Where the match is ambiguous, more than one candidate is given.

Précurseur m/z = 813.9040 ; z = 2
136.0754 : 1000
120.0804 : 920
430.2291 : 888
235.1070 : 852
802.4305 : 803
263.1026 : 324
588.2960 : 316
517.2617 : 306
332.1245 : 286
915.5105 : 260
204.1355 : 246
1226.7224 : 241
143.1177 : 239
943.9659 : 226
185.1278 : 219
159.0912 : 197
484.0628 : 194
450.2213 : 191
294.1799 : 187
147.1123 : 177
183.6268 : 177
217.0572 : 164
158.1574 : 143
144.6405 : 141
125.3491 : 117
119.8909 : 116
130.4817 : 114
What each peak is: 147.11 y1 +K; 430.23 y3 +PE(+57.02); 517.26 y4 +S; 588.30 y5 +A; 802.43 y7 +TL; 915.51 y8 +L; 263.10 b2 +DF; 332.12 b3-H2O; 235.11 a2; 185.13 internal LA; 120.08 Imm-F
Best match: DFSSFQLTLASPE(+57.02)K 0.60 or DFSSFQLTLASPEK(+57.02) 0.15 or none of these 0.25
Localization is not certain.

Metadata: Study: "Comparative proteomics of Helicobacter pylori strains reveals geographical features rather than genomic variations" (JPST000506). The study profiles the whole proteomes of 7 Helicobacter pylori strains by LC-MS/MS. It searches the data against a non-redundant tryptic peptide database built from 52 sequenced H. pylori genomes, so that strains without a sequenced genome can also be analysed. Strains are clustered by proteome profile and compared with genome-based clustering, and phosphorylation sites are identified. Conditions of this sample: organism: Helicobacter pylori. The protease used was trypsin.